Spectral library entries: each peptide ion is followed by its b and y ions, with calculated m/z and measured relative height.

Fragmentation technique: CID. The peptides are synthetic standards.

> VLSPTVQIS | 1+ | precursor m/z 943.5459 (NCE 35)
(838.503,100) b8,
(731.393,34) y7,
(725.419,38) b7,
(644.361,56) y6,
(597.361,27) b6,
(498.292,6) b5,
(397.245,1) b4,
(347.193,1) y3

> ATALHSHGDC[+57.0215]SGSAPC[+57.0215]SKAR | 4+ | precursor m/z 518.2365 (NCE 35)
(890.411,1) b9,
(857.363,1) y16++,
(789.404,12) y7,
(745.317,7) y14++,
(725.312,1) b15++,
(718.366,27) y6,
(676.788,30) y13++,
(666.967,12) y19+++,
(648.277,6) y12++,
(641.267,8) b13++,
(633.285,100) y18+++,
(632.609,14) b19+++,
(621.314,11) y5,
(609.606,44) y17+++,
(597.751,4) b12++,
(590.763,26) y11++,
(571.911,50) y16+++,
(569.241,3) b11++,
(566.232,17) b17+++,
(537.221,2) b16+++,
(526.225,11) y15+++,
(510.748,24) y10++,
(497.214,7) y14+++,
(494.272,7) b5,
(467.232,20) y9++,
(461.283,12) y4,
(451.528,5) y13+++,
(445.709,18) b9++,
(438.721,5) y8++,
(432.520,1) y12+++,
(395.205,5) y7++,
(394.178,7) y11+++,
(388.196,3) b8++,
(374.251,3) y3,
(359.687,55) y6++,
(357.213,2) b4,
(350.819,4) b10+++,
(311.824,1) y9+++,
(311.160,2) y5++,
(246.156,1) y2,
(244.129,2) b3,
(173.092,5) b2

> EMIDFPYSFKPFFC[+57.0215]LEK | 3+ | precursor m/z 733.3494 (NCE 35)
(1258.581,20) b10,
(1026.468,19) b16++,
(983.418,1) b8,
(961.946,6) b15++,
(940.460,100) y7,
(912.937,1) y14++,
(905.404,4) b14++,
(855.423,2) y13++,
(843.407,11) y6,
(825.389,6) b13++,
(751.855,2) b12++,
(696.339,12) y5,
(678.321,8) b11++,
(636.270,3) b5,
(629.794,37) b10++,
(608.315,2) y9++,
(549.270,5) y4,
(534.781,1) y8++,
(489.201,3) b4,
(470.733,83) y7++,
(389.239,2) y3,
(261.090,1) b2

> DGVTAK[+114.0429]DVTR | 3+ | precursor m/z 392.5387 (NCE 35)
(801.374,1) b7,
(732.400,1) y5,
(530.791,27) y9++,
(502.280,19) y8++,
(501.249,4) b9++,
(490.262,30) y4,
(452.746,100) y7++,
(450.725,6) b8++,
(444.209,11) b5,
(402.222,15) y6++,
(401.190,3) b7++,
(375.235,17) y3,
(373.172,61) b4,
(366.704,19) y5++,
(343.677,10) b6++,
(276.167,25) y2,
(272.124,17) b3,
(245.635,3) y4++,
(188.121,2) y3++,
(175.119,3) y1,
(173.056,7) b2

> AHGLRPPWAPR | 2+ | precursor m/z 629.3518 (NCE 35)
(1083.585,17) b10,
(1049.600,2) y9,
(992.579,1) y8,
(986.532,34) b9,
(915.495,16) b8,
(729.415,7) b7,
(723.394,100) y6,
(593.833,20) y10++,
(542.296,9) b10++,
(535.310,41) b5,
(529.288,12) y4,
(525.304,17) y9++,
(496.793,3) y8++,
(493.770,7) b9++,
(458.251,8) b8++,
(440.251,3) y7++,
(379.209,7) b4,
(365.211,2) b7++,
(362.200,3) y6++,
(343.209,5) y3,
(316.685,4) b6++,
(313.674,9) y5++,
(272.172,11) y2,
(268.159,3) b5++,
(266.125,9) b3,
(209.103,19) b2

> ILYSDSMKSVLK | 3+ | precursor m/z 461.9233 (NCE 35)
(635.839,10) y11++,
(579.297,100) y10++,
(497.766,2) y9++,
(396.736,1) y7++,
(227.175,7) b2

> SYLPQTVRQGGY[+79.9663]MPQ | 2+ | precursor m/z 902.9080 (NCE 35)
(1561.687,86) b13,
(1554.714,1) y13,
(1441.629,8) y12,
(1430.646,22) b12,
(1216.518,8) y10,
(1187.617,6) b11,
(1115.470,3) y9,
(1073.574,7) b9,
(1016.402,31) y8,
(945.515,8) b8,
(860.301,5) y7,
(859.392,3) y14++,
(829.873,9) b14++,
(789.414,6) b7,
(781.347,13) b13++,
(777.860,23) y13++,
(732.242,4) y6,
(721.318,100) y12++,
(715.827,11) b12++,
(690.346,4) b6,
(618.199,2) y4,
(589.298,1) b5,
(537.291,1) b9++,
(375.170,15) y3,
(364.187,2) b3

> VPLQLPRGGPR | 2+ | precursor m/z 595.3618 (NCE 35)
(1090.648,1) y10,
(1015.605,12) b10,
(993.595,7) y9,
(918.552,8) b9,
(880.511,11) y8,
(861.531,4) b8,
(804.509,12) b7,
(752.453,11) y7,
(648.408,1) b6,
(639.369,27) y6,
(551.355,16) b5,
(545.828,100) y10++,
(542.316,3) y5,
(508.306,5) b10++,
(497.301,17) y9++,
(459.780,2) b9++,
(440.759,11) y8++,
(438.271,16) b4,
(431.269,2) b8++,
(386.215,25) y4,
(376.730,6) y7++,
(329.193,4) y3,
(320.188,2) y6++,
(310.213,5) b3,
(272.172,6) y2,
(197.128,7) b2,
(175.119,7) y1